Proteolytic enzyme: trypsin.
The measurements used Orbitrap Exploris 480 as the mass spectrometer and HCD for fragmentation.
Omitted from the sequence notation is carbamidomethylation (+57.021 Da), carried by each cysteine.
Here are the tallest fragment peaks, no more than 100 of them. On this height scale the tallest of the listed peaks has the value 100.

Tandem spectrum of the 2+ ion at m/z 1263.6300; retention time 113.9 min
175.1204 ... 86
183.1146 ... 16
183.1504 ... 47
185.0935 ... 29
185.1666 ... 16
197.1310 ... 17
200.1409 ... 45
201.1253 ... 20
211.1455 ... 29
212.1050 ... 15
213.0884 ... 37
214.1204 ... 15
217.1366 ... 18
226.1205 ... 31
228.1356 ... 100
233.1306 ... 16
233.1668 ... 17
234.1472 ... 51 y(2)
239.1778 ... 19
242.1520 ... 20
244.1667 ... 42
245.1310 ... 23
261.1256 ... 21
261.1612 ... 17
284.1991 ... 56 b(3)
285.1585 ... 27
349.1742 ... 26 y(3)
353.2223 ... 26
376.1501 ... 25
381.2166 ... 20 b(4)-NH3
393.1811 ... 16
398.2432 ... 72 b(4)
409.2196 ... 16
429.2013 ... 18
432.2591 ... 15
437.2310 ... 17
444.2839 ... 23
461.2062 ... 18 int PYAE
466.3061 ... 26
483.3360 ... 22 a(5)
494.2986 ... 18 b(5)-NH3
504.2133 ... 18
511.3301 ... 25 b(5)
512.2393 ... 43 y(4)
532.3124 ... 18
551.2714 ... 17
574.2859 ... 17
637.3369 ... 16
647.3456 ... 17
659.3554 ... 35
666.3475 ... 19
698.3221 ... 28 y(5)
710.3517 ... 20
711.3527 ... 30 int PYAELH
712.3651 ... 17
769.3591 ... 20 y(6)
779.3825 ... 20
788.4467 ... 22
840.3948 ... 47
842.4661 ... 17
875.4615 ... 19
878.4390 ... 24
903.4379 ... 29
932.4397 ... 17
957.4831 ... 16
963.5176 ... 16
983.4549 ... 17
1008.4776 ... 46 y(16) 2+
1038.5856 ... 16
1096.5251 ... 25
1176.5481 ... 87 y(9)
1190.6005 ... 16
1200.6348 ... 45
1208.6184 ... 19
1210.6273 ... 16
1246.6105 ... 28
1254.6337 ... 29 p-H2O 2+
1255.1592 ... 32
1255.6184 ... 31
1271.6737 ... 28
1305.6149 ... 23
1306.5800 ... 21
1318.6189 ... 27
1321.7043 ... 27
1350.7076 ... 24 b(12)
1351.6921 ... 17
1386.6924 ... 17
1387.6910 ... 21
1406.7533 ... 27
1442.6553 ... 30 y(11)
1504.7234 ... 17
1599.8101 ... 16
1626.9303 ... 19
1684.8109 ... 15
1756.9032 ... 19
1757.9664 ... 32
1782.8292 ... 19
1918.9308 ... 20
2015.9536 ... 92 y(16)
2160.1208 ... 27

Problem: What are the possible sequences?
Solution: GLLNIPYAELHEPFYAWYDSK
Estimated probability: 99%
Other candidates: none

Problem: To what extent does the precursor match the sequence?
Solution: Error +7.4 ppm vs. calculated m/z 1263.6206.

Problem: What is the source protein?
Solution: Counting factor associated protein D (A0A8R2HQW9), residues 51 to 71; the same sequence is also encoded elsewhere (other genes: 1).

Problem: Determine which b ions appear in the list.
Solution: b3, b4, b5 and b12.